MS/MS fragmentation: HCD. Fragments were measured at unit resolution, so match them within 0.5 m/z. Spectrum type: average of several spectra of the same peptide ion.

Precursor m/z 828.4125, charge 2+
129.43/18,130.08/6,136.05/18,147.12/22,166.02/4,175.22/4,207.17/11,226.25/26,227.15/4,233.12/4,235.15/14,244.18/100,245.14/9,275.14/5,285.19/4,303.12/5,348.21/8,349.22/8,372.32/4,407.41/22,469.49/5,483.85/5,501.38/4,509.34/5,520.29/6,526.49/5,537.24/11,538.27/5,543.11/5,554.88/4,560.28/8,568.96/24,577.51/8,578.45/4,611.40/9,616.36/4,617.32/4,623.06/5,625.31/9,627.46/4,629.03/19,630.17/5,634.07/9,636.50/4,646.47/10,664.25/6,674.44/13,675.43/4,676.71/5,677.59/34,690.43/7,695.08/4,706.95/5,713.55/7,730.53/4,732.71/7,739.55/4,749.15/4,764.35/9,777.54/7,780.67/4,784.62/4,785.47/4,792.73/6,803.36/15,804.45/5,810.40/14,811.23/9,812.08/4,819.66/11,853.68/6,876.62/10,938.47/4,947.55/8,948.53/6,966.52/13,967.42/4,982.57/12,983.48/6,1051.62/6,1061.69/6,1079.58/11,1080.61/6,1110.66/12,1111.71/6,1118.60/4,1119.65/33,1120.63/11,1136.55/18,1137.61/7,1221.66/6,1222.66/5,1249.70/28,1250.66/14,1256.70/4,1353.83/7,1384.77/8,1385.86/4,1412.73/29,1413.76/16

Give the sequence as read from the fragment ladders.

Neutral precursor mass: 1654.810 Da, from m/z 828.4125 at charge 2+.

y series, read from the C-terminus, starting from water plus a proton (19.018):
y1 147.12: +128.10 = K/Q
y2 244.18: +97.06 = P
y3 407.41: +163.23 = Y
y5 577.51: +170.10 = perhaps A + V, or G + L/I (order unknown)
y6 690.43: +112.92 = L/I
y7 853.68: +163.25 = Y
y8 982.57: +128.89 = E
y9 1119.65: +137.08 = H
y10 1256.70: +137.05 = H
y11 1353.83: +97.13 = P
Beyond the last y ion, up to the whole peptide (MH+): 301.99 = residues not identified by this step

Starting from a proton (1.007), the b series reads from the N-terminus:
b? 303.12: +302.11 = residues not identified by this step
b? 537.24: +234.12 = residues not identified by this step
b? 674.44: +137.20 = H
b? 803.36: +128.92 = E
b? 966.52: +163.16 = Y
b? 1079.58: +113.06 = L/I
b? 1136.55: +56.97 = G
b? 1249.70: +113.15 = L/I
b? 1412.73: +163.03 = Y
MH+ minus water minus the last b ion: 225.08 = perhaps K/Q + P (order unknown)

These steps get as far as {302.11}PHHEYLGLYP(K/Q), leaving the gaps open. Leu and Ile weigh the same, so both are written L.

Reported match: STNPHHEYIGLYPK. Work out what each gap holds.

302.11 = STN (calculated 302.123)
Calculated mass 1654.810 Da; observed 1654.810 Da.

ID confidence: 99%
Fragment annotation:
  244.18 y2
  677.59 y11²⁺
  1119.65 y9
  1412.73 b12
  1249.70 b11
  226.25 y2-H2O
  568.96 b10²⁺
  407.41 y3
  147.12 y1
  629.03 y10²⁺
  136.05 Imm-Y
  1136.55 b10
  1413.76 b12 13C
  803.36 b7
  1250.66 b11 13C
  966.52 b8
  674.44 b6
  982.57 y8
  1079.58 b9
  537.24 b5
  1120.63 y9 13C
  819.66 prec-H2O²⁺
  1384.77 a12
  577.51 y5
  1353.83 y11
  690.43 y6
  1137.61 b10 13C
  983.48 y8 13C
  1080.61 b9 13C
  853.68 y7
  1221.66 a11
  130.08 y1-NH3
  509.34 a5
  275.14 a3
  538.27 b5 13C
  303.12 b3
  804.45 b7 13C
  675.43 b6 13C
  967.42 b8 13C
  285.19 b3-H2O
  1256.70 y10
  578.45 y5 13C
  1118.60 b10-H2O
  938.47 a8
  372.32 a4